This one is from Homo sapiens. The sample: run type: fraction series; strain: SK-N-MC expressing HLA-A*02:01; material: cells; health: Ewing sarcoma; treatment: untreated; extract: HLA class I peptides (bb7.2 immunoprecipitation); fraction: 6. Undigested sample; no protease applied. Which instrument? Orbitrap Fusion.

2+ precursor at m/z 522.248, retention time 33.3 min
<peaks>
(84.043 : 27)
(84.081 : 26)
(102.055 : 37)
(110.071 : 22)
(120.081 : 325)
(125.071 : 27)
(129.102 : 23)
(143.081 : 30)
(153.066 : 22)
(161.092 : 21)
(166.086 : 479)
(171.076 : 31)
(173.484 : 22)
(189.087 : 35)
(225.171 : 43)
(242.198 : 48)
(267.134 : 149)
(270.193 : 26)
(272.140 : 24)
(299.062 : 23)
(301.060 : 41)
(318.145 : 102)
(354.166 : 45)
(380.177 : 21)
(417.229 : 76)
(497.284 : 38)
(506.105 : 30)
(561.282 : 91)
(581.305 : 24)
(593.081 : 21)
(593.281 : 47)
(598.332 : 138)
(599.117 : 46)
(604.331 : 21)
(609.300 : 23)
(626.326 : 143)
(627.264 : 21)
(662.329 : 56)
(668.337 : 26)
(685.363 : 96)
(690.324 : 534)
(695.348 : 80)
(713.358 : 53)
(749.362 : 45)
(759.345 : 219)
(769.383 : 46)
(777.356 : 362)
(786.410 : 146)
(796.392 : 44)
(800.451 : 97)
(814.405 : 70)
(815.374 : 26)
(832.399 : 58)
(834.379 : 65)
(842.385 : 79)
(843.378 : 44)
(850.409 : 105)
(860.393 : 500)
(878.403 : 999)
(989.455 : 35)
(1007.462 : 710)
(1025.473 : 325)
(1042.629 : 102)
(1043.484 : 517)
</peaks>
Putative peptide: RIM[Oxidation]SGESTF - 99%
Elemental formula: C43H70N12O16S
Bonds covered: 6 of 8
Protein match: DNA mismatch repair protein Msh6 (MSH6, P52701)
Neutral mass: 1042.481 Da
Residues the ladder does not order: R1-I2, S4-G5
Annotated peaks:
166.09  y1
267.13  y2
354.17  y3
627.26  y6
270.19  b2
417.23  b3
561.28  b5
690.32  b6
777.36  b7
878.40  b8
497.28  b5-64
272.14  b5-18^2
626.33  b6-64
713.36  b7-64
759.35  b7-18
380.18  b7-18^2
814.41  b8-64
860.39  b8-18
242.20  a2
662.33  a6
749.36  a7
850.41  a8
1043.48  parent
161.09  int(ST-28)
171.08  int(ST-18)
189.09  int(ST)
84.04  E-18 immonium
102.06  E immonium
120.08  F immonium